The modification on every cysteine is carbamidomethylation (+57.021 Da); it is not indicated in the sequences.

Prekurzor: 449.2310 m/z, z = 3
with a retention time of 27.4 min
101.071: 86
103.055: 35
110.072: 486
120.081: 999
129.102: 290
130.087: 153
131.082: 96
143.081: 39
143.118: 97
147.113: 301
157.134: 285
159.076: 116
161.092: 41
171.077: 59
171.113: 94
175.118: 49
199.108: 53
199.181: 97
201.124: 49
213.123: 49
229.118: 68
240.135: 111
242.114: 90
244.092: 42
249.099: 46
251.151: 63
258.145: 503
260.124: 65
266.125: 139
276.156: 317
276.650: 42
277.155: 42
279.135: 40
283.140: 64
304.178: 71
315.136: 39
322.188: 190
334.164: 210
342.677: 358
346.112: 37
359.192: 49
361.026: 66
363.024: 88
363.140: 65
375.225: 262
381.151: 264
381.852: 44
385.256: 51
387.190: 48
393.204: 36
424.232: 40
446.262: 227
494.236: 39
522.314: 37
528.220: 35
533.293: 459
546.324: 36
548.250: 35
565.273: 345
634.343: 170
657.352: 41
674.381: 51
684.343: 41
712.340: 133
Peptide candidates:
#1 AIHQDFTSAVEK 99%
Elemental formula: C59H92N16O20; Calculated mass: 1344.6674 Da; Error: +2.8 ppm; Share of listed intensity explained: 78%; Bond coverage: 8 of 11; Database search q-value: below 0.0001; Neutral mass: 1344.671 Da
Annotated peaks:
101.071: 86 <immonium Q>
103.055: 35 <unknown>
110.072: 486 <immonium H>
120.081: 999 <immonium F>
129.102: 290 <y1-H2O>
130.087: 153 <y1-NH3>
131.082: 96 <internal SA-CO>
143.081: 39 <unknown>
143.118: 97 <internal AV-CO>
147.113: 301 <y1>
157.134: 285 <a2>
159.076: 116 <internal SA>
161.092: 41 <unknown>
171.077: 59 <unknown>
171.113: 94 <internal AV>
175.118: 49 <unknown>
199.108: 53 <unknown>
199.181: 97 <unknown>
201.124: 49 <internal VE-CO>
213.123: 49 <unknown>
229.118: 68 <internal VE>
240.135: 111 <unknown>
242.114: 90 <internal TSA-H2O>
244.092: 42 <internal QD>
249.099: 46 <unknown>
251.151: 63 <internal IH>
258.145: 503 <y2-H2O>
260.124: 65 <internal TSA>
266.125: 139 <internal HQ>
276.156: 317 <y2>
276.650: 42 <unknown>
277.155: 42 <unknown>
279.135: 40 <unknown>
283.140: 64 <b5^2+>
304.178: 71 <b3-H2O>
315.136: 39 <unknown>
322.188: 190 <b3>
334.164: 210 <unknown>
342.677: 358 <unknown>
346.112: 37 <unknown>
359.192: 49 <internal TSAV>
361.026: 66 <unknown>
363.024: 88 <unknown>
363.140: 65 <unknown>
375.225: 262 <y3>
381.151: 264 <internal HQD>
381.852: 44 <unknown>
385.256: 51 <unknown>
387.190: 48 <internal SAVE>
393.204: 36 <unknown>
424.232: 40 <unknown>
446.262: 227 <y4>
494.236: 39 <internal IHQD>
522.314: 37 <unknown>
528.220: 35 <internal HQDF>
533.293: 459 <y5>
546.324: 36 <unknown>
548.250: 35 <b5-NH3>
565.273: 345 <b5>
634.343: 170 <y6>
657.352: 41 <unknown>
674.381: 51 <unknown>
684.343: 41 <a6>
712.340: 133 <b6>

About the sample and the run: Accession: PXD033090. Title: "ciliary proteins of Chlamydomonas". The sample analysed here came from Chlamydomonas reinhardtii. Recorded for this sample: strain: 21gr (CC-1690, mt+); genotype: wild type; material: cilia. Peptides were generated by digestion with trypsin. How were the spectra acquired? On Q Exactive HF, using HCD.